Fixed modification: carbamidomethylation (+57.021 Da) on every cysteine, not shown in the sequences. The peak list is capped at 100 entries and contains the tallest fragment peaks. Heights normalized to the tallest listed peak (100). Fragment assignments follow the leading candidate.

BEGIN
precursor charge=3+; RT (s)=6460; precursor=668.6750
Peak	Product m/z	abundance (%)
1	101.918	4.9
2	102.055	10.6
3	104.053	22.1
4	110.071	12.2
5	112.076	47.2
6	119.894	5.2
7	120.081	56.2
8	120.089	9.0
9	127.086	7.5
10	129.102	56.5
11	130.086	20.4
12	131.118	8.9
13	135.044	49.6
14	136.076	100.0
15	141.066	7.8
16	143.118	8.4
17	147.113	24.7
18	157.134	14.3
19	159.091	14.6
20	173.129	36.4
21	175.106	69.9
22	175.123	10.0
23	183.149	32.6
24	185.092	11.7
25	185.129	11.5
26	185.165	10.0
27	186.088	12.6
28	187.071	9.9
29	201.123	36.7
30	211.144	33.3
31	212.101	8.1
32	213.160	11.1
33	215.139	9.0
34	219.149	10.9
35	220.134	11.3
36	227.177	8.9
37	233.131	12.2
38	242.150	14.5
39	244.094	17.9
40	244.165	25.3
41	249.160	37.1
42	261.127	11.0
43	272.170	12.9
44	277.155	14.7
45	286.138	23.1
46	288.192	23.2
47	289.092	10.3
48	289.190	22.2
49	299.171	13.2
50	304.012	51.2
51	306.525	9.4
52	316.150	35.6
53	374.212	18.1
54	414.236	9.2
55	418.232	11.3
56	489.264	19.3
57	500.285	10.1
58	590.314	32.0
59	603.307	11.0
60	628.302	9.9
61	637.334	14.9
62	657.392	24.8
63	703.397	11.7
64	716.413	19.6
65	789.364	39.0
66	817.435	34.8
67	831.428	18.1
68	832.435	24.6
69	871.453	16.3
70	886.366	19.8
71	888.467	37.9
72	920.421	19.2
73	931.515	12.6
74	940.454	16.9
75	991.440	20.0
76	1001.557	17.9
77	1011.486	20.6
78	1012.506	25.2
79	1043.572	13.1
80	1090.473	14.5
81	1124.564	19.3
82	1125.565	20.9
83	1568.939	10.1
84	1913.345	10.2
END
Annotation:
| m/z | ion |
|---|---|
| 102.06 | imm(E) |
| 129.10 | y1-H2O |
| 130.09 | y1-NH3 |
| 147.11 | y1 |
| 201.12 | y2-NH3 |
| 242.15 | b2 |
| 289.19 | y3 |
| 418.23 | y4 |
| 489.26 | y5 |
| 590.31 | y6 |
| 703.40 | y7 |
| 817.44 | y8 |
| 871.45 | y9-NH3 |
| 886.37 | b8-H2O |
| 888.47 | y9 |
| 1001.56 | y10 |
Proposed sequence: IQETTDESVIANLTAEAAK 99%
Modified residues: none
Explained intensity: 22%
Backbone bonds with an ion: 10 of 18

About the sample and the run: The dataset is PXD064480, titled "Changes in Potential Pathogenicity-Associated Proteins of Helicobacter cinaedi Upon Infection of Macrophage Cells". The origin of the sample is Helicobacter cinaedi CCUG 18818 = ATCC BAA-847. Bacterial cells lysed in SDS/urea, reduced with DTT, alkylated with iodoacetamide, trypsin digested, StageTip desalted; nanoLC on 50 cm C18 column, Q Exactive HF-X DDA top-15 HCD; Mascot and X! Tandem search. Sample conditions: strain: ATCC BAA-847. The digestion used trypsin.